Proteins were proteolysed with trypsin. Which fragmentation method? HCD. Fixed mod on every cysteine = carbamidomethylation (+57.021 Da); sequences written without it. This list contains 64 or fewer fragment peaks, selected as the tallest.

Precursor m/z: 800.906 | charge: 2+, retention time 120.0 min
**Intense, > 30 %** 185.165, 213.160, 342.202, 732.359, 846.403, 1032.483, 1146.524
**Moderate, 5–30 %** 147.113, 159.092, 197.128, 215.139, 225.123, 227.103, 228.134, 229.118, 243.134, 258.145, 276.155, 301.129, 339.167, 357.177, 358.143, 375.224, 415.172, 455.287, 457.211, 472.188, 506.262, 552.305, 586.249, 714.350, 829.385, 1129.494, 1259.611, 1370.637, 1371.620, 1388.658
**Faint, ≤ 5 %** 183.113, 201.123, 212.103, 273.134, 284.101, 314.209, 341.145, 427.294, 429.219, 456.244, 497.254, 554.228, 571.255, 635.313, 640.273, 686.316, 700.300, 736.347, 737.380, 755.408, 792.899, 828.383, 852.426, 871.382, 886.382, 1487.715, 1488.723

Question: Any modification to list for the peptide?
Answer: No, none.

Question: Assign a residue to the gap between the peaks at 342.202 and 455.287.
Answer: Taking the difference yields 113.085, in agreement with leucine or isoleucine (L/I), residue mass 113.084.

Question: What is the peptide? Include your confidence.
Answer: IVELNWNPEMVEK
Est. probability: 99%

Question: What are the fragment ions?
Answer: 147.113 [y1+] | 159.092 [imm. W] | 185.165 [a2+] | 201.123 [int VE-CO] | 212.103 [int NP] | 213.160 [b2+] | 215.139 [int EL-CO] | 225.123 [int EL-H2O] | 227.103 [int PE] | 228.134 [int LN] | 229.118 [int VE] | 243.134 [int EL] | 258.145 [y2-H2O+] | 273.134 [int NW-CO] | 276.155 [y2+] | 301.129 [int NW] | 314.209 [a3+] | 339.167 [int ELN-H2O] | 341.145 [int NPE] | 342.202 [b3+] | 357.177 [int ELN] | 358.143 [int PEM] | 375.224 [y3+] | 415.172 [int NWN] | 427.294 [a4+] | 455.287 [b4+] | 456.244 [int VELN] | 457.211 [int PEMV] | 472.188 [int NPEM] | 506.262 [y4+] | 552.305 [b5-NH3+] | 635.313 [y5+] | 686.316 [y11-NH3++] | 714.350 [y6-H2O+] | 732.359 [y6+] | 755.408 [b6+] | 846.403 [y7+] | 852.426 [b7-NH3+] | 1032.483 [y8+] | 1129.494 [y9-NH3+] | 1146.524 [y9+] | 1259.611 [y10+] | 1370.637 [y11-H2O+] | 1371.620 [y11-NH3+] | 1388.658 [y11+] | 1487.715 [y12+]

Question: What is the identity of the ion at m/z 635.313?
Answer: mz=635.313; ion=y5+; description=the last 5 residues (EMVEK), charge 1+

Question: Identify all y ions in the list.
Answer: y1, y2, y3, y4, y5, y6, y7, y8, y9, y10, y11 and y12.